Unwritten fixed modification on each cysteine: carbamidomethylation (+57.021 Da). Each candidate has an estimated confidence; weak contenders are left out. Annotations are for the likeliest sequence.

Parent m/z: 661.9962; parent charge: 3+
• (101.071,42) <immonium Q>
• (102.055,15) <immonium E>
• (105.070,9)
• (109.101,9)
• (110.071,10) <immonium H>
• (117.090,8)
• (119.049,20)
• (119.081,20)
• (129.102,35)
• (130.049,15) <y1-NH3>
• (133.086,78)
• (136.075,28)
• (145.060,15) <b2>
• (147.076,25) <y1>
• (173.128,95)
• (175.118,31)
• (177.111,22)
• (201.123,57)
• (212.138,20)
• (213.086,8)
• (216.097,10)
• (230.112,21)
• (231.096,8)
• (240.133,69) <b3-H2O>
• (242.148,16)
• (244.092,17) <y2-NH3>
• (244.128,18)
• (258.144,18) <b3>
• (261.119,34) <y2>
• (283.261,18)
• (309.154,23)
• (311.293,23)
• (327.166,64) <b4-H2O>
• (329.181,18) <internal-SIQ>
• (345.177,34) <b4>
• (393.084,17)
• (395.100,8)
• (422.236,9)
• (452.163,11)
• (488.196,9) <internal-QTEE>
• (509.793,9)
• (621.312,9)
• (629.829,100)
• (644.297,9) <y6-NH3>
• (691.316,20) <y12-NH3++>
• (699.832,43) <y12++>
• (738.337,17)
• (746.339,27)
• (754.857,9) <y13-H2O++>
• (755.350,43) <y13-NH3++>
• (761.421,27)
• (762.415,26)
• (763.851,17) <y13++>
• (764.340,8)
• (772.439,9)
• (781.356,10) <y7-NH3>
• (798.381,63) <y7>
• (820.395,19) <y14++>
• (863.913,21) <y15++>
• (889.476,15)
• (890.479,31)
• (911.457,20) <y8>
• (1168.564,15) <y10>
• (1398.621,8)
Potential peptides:
1. GSISIQTEEQIHGKSQNQ (confident)
Chemical formula: C81H134N26O32; Theoretical neutral mass: 1982.9657 Da; Share of listed intensity explained: 43%; Taxon: Homo sapiens; Precursor neutral mass: 1982.967 Da

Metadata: The sample was taken from Homo sapiens. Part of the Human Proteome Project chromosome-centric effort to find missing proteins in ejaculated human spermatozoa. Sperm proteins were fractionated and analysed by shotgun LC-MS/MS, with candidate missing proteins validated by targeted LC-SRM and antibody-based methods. Conditions of this sample: material: ejaculated spermatozoa. For these spectra the fragmentation method was HCD.